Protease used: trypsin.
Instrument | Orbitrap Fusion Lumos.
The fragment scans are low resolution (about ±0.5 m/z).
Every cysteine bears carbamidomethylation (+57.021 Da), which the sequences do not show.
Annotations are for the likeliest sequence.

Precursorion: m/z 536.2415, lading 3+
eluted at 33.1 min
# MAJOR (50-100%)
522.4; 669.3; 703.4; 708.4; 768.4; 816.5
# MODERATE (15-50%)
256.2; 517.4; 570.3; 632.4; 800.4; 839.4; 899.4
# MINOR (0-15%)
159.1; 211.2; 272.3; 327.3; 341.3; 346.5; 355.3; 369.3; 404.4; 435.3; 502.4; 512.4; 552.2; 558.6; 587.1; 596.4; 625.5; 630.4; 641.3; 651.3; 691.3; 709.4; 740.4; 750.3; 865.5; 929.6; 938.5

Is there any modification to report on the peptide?
No, there is none to report.

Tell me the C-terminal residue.
Arginine [R].

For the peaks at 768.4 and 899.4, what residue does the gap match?
The match is methionine (M): gap 131.0, residue mass 131.0.

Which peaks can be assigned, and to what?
[(159.1, "Imm-W"), (272.3, "y2"), (435.3, "y3"), (522.4, "y4"), (552.2, "b5-H2O"), (570.3, "b5"), (587.1, "b10++"), (641.3, "a6"), (651.3, "b6-H2O"), (669.3, "b6"), (691.3, "y5-NH3"), (708.4, "y5"), (709.4, "y5 M+1"), (750.3, "b7-H2O"), (768.4, "b7"), (839.4, "y6"), (899.4, "b8"), (938.5, "y7")]

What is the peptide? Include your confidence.
EHDMGVVMWSYPR
Confidence: 99%

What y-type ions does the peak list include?
y2, y3, y4, y5, y6 and y7.

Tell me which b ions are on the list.
b5, b6, b7, b8 and b10.

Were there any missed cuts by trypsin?
No site was missed.